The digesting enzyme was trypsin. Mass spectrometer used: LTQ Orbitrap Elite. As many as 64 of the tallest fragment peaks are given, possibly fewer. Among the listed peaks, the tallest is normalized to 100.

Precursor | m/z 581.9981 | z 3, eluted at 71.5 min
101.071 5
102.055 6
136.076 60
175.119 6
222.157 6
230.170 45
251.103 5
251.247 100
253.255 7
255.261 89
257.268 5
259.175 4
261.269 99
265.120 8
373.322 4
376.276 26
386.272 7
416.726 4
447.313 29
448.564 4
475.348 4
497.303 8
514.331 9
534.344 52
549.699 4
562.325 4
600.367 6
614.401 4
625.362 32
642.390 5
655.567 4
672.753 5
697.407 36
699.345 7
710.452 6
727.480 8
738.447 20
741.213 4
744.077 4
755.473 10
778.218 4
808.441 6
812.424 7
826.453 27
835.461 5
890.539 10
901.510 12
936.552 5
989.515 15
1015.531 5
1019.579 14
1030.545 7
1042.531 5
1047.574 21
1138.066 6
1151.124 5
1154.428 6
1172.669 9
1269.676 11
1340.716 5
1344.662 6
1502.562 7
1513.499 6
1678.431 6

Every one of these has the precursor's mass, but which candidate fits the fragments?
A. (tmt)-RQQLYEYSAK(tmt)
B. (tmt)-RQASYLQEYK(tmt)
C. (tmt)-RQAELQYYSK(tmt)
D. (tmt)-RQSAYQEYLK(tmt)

(tmt)-RQQLYEYSAK(tmt), option A. Ion types: b and y; matched: 11 for A, 4 for B, 3 for C and 4 for D.

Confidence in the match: firm, 99%
Peak annotations:
376.276,y1
447.313,y2
534.344,y3
697.407,y4
826.453,y5
989.515,y6
386.272,b1
514.331,b2
642.390,b3
755.473,b4
1047.574,b6
808.441,y5-H2O
1340.716,y9-H2O
497.303,b2-NH3
625.362,b3-NH3
738.447,b4-NH3
901.510,b5-NH3
1030.545,b6-NH3
727.480,a4
1019.579,a6
251.103,internal-YS
101.071,Q immonium
102.055,E immonium
136.076,Y immonium
230.170,tag ion
Probably co-isolated: (tmt)-HTC(cam)AIVMEQAK(tmt) (3+), giving b4 699.345, b5 812.424, y5 835.461, b7 1042.531